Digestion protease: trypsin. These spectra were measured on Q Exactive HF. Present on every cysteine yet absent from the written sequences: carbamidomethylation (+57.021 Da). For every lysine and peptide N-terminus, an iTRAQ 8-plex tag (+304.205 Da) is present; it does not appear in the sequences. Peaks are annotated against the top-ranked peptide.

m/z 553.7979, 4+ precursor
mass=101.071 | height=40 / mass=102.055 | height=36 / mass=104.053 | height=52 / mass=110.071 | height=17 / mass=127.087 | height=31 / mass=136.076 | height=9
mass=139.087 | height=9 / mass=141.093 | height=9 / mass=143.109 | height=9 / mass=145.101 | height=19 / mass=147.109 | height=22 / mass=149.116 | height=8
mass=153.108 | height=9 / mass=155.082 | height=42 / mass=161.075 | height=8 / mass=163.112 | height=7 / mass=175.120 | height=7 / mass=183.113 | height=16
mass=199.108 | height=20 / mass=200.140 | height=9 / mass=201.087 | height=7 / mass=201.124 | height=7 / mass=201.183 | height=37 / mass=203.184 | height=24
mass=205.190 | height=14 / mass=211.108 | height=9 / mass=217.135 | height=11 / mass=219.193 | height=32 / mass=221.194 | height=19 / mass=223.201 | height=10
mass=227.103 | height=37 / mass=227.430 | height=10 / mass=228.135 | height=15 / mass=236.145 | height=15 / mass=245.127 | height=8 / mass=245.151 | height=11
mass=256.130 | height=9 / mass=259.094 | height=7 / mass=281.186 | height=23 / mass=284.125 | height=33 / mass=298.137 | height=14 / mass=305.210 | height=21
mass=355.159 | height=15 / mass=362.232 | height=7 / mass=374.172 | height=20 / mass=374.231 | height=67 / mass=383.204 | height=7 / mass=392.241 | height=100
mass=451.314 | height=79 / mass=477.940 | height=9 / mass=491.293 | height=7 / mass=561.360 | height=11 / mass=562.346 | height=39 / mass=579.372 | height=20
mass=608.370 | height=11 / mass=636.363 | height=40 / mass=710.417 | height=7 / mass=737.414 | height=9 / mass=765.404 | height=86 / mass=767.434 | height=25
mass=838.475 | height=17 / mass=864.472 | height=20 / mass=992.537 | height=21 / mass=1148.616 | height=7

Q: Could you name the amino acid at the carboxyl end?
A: It is lysine (K).

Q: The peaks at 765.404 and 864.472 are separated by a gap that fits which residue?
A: The interval measures 99.068 and matches valine (V), residue mass 99.068.

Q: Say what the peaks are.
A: y1 +K (451.314) | y2 +Q (579.372) | y3 +M (710.417) | y4 +G (767.434) | y5 +A (838.475) | b1 +S (392.241) | b3 +PF (636.363) | b4 +E (765.404) | b5 +V (864.472) | b6 +Q (992.537) | b8 +VG (1148.616) | y2-18 (561.360) | y2-17 (562.346) | a3 (608.370) | a4 (737.414) | int GPE (284.125) | int PEA (298.137) | int GPEA (355.159) | int PFE (374.172) | imm Q (101.071) | imm E (102.055) | imm M (104.053) | cleaved tag (305.210)

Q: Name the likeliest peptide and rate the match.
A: SPFEVQVGPEAGMQK (confidence 0.99)

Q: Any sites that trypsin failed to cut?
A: It has none.

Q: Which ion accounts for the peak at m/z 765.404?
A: m/z 765.404, ion b4, the first 4 residues (SPFE), charge 1+.

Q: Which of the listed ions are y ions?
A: y1, y2, y3, y4 and y5.

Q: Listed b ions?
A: b1, b3, b4, b5, b6 and b8.